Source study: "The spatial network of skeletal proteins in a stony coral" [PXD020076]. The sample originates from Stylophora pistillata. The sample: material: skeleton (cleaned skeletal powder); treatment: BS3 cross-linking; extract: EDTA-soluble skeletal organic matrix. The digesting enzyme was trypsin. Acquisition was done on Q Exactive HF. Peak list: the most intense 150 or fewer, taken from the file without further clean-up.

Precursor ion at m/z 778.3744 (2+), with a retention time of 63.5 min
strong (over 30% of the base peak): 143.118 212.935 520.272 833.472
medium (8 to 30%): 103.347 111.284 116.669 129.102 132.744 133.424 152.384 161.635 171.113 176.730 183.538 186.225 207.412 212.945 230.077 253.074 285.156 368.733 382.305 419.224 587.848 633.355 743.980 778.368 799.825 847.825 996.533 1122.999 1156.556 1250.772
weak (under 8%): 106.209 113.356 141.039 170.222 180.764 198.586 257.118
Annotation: y_8 = 833.472, y_5 = 520.272, a_2 = 143.118, y_9 = 996.533, y_4 = 419.224, precursor 2+ = 778.368, b_2 = 171.113, y_6 = 633.355, y_10 = 1156.556, y_1-H2O = 129.102, b_3 = 285.156
Candidate peptides: {"GINDC(cam)YSLITANSK": "almost certain"}
Matched intensity: 42%; Bonds covered: 8 of 13; Protein: Hemicentin-1 (HMCN1, A0A2B4SKM3); Protein positions: 28-41; Precursor neutral mass: 1554.734 Da; Peptide ends: one end was not made by the enzyme